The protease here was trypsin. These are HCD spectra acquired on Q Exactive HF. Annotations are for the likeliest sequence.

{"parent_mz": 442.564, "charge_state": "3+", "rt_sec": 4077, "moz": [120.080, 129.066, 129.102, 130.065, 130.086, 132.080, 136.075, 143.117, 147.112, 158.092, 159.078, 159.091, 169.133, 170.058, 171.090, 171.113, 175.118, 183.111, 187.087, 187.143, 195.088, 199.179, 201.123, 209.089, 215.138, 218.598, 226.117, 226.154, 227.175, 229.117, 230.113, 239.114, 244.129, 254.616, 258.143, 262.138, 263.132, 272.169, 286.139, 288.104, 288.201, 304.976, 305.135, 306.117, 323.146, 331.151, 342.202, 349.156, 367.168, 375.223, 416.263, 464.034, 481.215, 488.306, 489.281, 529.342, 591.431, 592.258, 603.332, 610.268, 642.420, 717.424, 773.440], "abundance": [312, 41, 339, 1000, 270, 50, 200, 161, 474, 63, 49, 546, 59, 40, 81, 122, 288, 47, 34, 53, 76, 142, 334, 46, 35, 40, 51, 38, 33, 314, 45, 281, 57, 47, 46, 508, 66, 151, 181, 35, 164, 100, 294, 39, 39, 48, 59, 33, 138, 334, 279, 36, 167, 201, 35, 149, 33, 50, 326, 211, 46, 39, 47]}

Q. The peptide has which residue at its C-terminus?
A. Lysine, symbol K.

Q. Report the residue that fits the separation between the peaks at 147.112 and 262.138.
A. Measured gap 115.026 versus residue mass 115.027: a match to aspartate (D).

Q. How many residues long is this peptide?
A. Residue count: 11.

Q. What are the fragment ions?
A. 159.091 imm W | 262.138 y(2) | 147.112 y(1) | 129.102 y(1)-H2O | 375.223 y(3) | 603.332 y(5) | 239.114 b(2) | 130.086 y(1)-NH3 | 610.268 b(5) | 488.306 y(4) | 286.139 internal-GLD | 367.168 b(3) | 342.202 internal-LDL | 244.129 y(2)-H2O | 592.258 b(5)-H2O | 773.440 y(7) | 349.156 b(3)-H2O

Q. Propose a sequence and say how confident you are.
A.
1. HTQWGLDLLDK (prob. 99%)